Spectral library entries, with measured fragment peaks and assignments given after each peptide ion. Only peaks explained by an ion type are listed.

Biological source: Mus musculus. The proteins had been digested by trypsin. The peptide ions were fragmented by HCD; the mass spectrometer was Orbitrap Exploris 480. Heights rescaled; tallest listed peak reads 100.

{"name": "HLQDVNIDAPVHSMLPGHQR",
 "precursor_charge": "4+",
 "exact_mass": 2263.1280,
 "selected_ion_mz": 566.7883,
 "msms": [[110.071,31,"imm. H"],[175.119,32,"y1"],[297.659,18,"y5^2"],[494.236,38,"b4"],[531.762,34,"y9^2"],[593.306,23,"b5"],[594.313,50,"y5"],[629.829,26,"y11^2"],[665.335,54,"y12^2"],[707.339,100,"b6"],[722.860,35,"y13^2"],[925.466,19,"y8"]]}
Confidence: 0.99

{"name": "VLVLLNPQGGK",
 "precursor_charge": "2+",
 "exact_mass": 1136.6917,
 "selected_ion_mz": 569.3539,
 "msms": [[185.165,85,"a2"],[199.181,17,"int. LL-CO"],[213.160,100,"b2"],[227.175,7,"int. LL"],[261.157,7,"y3"],[312.228,31,"b3"],[326.243,10,"int. LVL"],[425.315,6,"b4"],[486.268,46,"y5"],[600.310,39,"y6"],[713.394,58,"y7"],[826.479,66,"y8"],[925.547,66,"y9"]]}
Confidence: 0.99

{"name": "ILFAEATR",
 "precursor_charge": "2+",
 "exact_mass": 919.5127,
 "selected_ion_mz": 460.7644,
 "msms": [[120.081,12,"imm. F"],[145.097,45,"int. AT-CO"],[173.092,35,"int. AT"],[175.119,4,"y1"],[191.118,3,"int. FA-CO"],[199.181,47,"a2"],[219.111,3,"int. FA"],[227.176,22,"b2"],[233.164,4,"int. LF-CO"],[261.159,2,"int. LF"],[276.166,1,"y2"],[347.203,6,"y3"],[347.679,3,"y6^2"],[476.248,10,"y4"],[547.284,24,"y5"],[694.352,100,"y6"],[807.437,19,"y7"]]}
Confidence: 0.99

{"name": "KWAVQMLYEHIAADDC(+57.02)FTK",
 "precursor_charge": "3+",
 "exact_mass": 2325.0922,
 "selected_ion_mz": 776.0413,
 "msms": [[110.071,69,"imm. H"],[120.081,31,"imm. F"],[129.102,91,"y1-H2O"],[133.043,13,"imm. C(cam)"],[136.076,22,"imm. Y"],[147.113,15,"y1"],[159.091,31,"imm. W"],[187.072,12,"int. AD"],[248.160,20,"y2"],[555.259,19,"y4"],[589.269,16,"y10^2"],[643.818,58,"b10^2"],[670.289,19,"y5"],[700.366,14,"b11^2"],[770.368,15,"parent-NH3^3"],[770.701,26,"parent-NH3^3 iso1"],[785.316,12,"y6"],[856.350,30,"y7"],[927.389,100,"y8"],[970.946,24,"y16^2"],[1006.471,56,"y17^2"],[1040.471,43,"y9"],[1149.574,38,"b9"],[1177.531,19,"y10"],[1469.647,12,"y12"]]}
Confidence: 0.99